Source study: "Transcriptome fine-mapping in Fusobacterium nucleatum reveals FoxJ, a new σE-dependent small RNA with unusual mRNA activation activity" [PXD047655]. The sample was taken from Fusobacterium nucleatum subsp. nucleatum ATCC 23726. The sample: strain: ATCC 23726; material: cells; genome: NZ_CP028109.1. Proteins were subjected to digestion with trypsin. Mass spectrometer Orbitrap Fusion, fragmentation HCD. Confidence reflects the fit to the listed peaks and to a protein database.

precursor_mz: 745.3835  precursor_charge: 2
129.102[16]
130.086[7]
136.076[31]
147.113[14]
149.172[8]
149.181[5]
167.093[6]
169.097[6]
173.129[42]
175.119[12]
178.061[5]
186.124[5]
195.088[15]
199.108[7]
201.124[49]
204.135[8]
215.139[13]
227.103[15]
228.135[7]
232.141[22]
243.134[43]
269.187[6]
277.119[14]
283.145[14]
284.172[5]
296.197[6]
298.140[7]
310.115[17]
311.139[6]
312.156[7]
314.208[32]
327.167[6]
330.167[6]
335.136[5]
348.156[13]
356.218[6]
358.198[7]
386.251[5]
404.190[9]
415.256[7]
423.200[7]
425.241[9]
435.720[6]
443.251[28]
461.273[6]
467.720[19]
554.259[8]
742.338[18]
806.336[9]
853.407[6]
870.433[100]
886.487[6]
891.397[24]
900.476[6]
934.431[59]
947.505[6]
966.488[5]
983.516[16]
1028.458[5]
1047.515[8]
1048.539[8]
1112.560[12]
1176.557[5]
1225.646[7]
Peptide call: SILEIPEEEM[+15.9949]RK, 0.90
Precursor mass error: +2.0 ppm | Bonds covered: 5 of 11 | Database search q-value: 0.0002 | Source protein: ABC transporter, ATP-binding protein (oppD2, D5RBV0) | Position in protein: 78-89 | Taxon: Fusobacterium nucleatum | Measured neutral mass: 1488.752 Da | Residues whose order the peaks leave open: S1-I2, P6-R11
Identified fragments: y7-CH4SO 870.43 | y7 934.43 | b2 201.12 | a2 173.13 | b3 314.21 | b4 443.25 | y7++ 467.72 | y8-CH4SO 983.52 | y1-H2O 129.10 | y1 147.11 | y9-CH4SO 1112.56 | b4-H2O 425.24 | y8 1047.52 | a4 415.26 | y10-CH4SO 1225.65 | y1-NH3 130.09 | b3-H2O 296.20 | y7-CH4SO++ 435.72 | int ILE 356.22 | y9 1176.56 | y3-CH4SO 386.25